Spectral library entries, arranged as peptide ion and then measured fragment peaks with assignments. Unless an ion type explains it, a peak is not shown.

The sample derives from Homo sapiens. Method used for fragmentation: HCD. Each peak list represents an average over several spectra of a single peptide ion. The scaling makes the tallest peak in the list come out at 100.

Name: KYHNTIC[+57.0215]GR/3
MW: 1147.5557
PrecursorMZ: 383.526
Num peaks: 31
110.0716 25 immonium H
112.0872 4 immonium R-NH3
133.0433 11 immonium C(cam)
136.0761 5 immonium Y
158.0927 11 y1-NH3
175.1194 32 y1
215.1145 6 b3²⁺
218.0596 4 C[+57.0215]G internal
232.1410 18 y2
252.1100 6 HN internal
263.6243 8 b4-NH3²⁺
272.1376 4 b4²⁺
273.1351 6 YH-CO internal
301.1301 15 YH internal
314.1462 6 b5-NH3²⁺
322.6619 4 b5²⁺
375.1450 11 y3-NH3
392.1719 100 y3
411.2148 5 b3-H2O
412.1972 6 b3-NH3
415.1734 4 YHN internal
420.6938 4 y7-NH3²⁺
429.2255 6 b3
505.2571 28 y4
526.2431 5 b4-NH3
606.3032 10 y5
627.2903 5 b5-NH3
644.3154 4 b5
702.3354 5 y6-H2O
703.3246 4 y6-NH3
720.3478 12 y6
Confidence: high, 99%

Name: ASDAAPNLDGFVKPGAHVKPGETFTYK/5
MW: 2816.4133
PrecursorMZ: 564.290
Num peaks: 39
110.0716 12 immonium H
120.0811 30 immonium F
129.1025 87 y1-H2O
131.0818 33 a2
136.0760 23 immonium Y
141.0661 15 b2-H2O
147.1130 27 y1
159.0768 59 b2
187.0716 47 DA internal
203.0667 17 SD internal
212.1034 59 PN internal
256.0935 37 b3-H2O
258.1092 13 DAA internal
274.1039 64 b3
310.1767 19 y2
320.1245 16 DGF internal
325.1877 18 PNL internal
327.1306 14 b4-H2O
345.1410 35 b4
416.1784 27 b5
440.2148 29 PNLD internal
462.2449 13 PGAHV internal
471.7336 26 y8²⁺
511.2700 14 y14³⁺
511.6037 23 y14³⁺ isotope
535.7803 19 y9²⁺
590.3425 24 PGAHVK internal
627.2783 18 b7
655.0199 37 y18³⁺
693.3635 37 y19³⁺
731.0566 23 y20³⁺
757.3940 12 y14-H2O²⁺
766.4008 100 y14²⁺
769.0732 23 y21³⁺
801.4227 57 y22³⁺
830.4485 30 y15²⁺
942.4587 97 y8
982.0274 18 y18²⁺
1070.5526 18 y9
Confidence: high, 99%